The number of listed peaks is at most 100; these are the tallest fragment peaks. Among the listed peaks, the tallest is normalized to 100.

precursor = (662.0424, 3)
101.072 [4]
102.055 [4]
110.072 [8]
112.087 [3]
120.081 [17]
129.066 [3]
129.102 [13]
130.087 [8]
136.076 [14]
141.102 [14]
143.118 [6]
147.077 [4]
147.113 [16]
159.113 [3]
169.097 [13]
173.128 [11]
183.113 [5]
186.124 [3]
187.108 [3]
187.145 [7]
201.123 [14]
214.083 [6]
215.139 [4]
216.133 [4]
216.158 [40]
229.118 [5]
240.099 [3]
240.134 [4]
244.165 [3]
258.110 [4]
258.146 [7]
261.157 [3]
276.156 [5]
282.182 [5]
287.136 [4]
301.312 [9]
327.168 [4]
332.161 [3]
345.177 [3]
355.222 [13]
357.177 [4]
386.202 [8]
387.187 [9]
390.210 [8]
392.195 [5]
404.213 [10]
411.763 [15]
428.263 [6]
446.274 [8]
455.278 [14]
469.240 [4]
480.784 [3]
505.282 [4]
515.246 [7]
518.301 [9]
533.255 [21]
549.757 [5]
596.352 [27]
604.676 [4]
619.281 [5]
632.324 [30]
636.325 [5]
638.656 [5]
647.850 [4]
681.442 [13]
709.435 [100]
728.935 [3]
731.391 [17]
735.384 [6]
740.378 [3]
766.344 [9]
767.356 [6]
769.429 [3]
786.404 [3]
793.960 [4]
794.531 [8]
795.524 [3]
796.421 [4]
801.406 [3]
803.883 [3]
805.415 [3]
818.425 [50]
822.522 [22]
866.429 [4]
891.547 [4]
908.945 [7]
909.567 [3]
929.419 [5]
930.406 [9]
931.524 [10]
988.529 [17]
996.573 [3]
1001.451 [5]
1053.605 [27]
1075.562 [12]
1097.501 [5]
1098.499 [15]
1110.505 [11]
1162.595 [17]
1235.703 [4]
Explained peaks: 147.113 = y(1) | 276.156 = y(2) | 404.213 = y(3) | 533.255 = y(4) | 632.324 = y(5) | 731.391 = y(6) | 818.425 = y(7) | 988.529 = y(9) | 1075.562 = y(10) | 1162.595 = y(11) | 428.263 = b(4) | 596.352 = b(6) | 709.435 = b(7) | 355.222 = b(7)++ | 822.522 = b(8) | 411.763 = b(8)++ | 455.278 = b(9)++ | 996.573 = b(10) | 1053.605 = b(11) | 129.102 = y(1)-H2O | 130.087 = y(1)-NH3 | 258.146 = y(2)-H2O | 386.202 = y(3)-H2O | 387.187 = y(3)-NH3 | 515.246 = y(4)-H2O | 801.406 = y(7)-NH3 | 891.547 = b(9)-H2O | 446.274 = b(9)-H2O++ | 518.301 = b(11)-H2O++ | 1235.703 = b(13)-H2O | 681.442 = a(7) | 141.102 = int AP-CO | 159.113 = int SV-CO | 169.097 = int AP | 173.128 = int IS-CO | 183.113 = int IS-H2O | 187.108 = int SV | 201.123 = int IS | 229.118 = int VE | 240.099 = int EQ-H2O | 240.134 = int APA | 258.110 = int EQ | 282.182 = int IAP | 345.177 = int ISSG | 357.177 = int VEQ | 101.072 = Imm-Q | 102.055 = Imm-E | 112.087 = Imm-R-NH3
Leading candidate: SRIAPALISSGISVVEQEK
Conf.: 0.99
Calculated monoisotopic mass: 1983.1001 Da | Matched intensity: 65% | Bond coverage: 14 of 18 | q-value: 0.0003 | Specificity: one end was not made by the enzyme | Residues whose order the peaks leave open: S1-A4, P5-A6

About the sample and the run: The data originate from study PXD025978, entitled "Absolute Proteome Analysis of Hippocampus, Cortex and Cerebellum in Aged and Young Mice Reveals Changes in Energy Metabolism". Sample source (organism): Mus musculus. Conditions of this sample: strain: C57BL/10J; extract: SDS lysate, MED FASP LysC and trypsin digest. Enzymatic digestion was performed using trypsin. Fragmentation was carried out by HCD, with Q Exactive HF as the instrument.